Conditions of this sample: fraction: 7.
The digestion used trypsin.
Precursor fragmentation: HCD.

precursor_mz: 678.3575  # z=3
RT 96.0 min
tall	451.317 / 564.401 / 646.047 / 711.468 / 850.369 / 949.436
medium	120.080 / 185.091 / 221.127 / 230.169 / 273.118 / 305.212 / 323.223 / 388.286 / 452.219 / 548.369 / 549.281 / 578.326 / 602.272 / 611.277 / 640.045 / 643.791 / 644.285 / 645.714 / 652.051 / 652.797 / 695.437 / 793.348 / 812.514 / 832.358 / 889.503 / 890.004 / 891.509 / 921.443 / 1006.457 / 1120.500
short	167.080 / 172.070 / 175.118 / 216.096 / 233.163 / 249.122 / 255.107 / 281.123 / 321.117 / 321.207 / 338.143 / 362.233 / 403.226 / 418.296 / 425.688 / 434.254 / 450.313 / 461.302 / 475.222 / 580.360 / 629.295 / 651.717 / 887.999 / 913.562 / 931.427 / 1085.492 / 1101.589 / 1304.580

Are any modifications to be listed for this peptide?
Yes. Mods: a TMTpro tag on the N-terminus and a TMTpro tag on K13.

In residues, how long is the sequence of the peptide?
Number of residues: 13.

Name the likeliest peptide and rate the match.
#1 (tmtpro)-EDEDGVGNTTFLK(tmtpro) - firm

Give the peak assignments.
mz,ion
451.317,y1
564.401,y2
711.468,y3
812.514,y4
913.562,y5
434.254,b1
549.281,b2
793.348,b4
850.369,b5
949.436,b6
1006.457,b7
1120.500,b8
832.358,b5-H2O
931.427,b6-H2O
1304.580,b10-H2O
921.443,a6
172.070,internal GN
216.096,internal NT
221.127,internal TF-CO
249.122,internal TF
255.107,internal GNT-H2O
273.118,internal GNT
120.080,imm. F
305.212,cleaved tag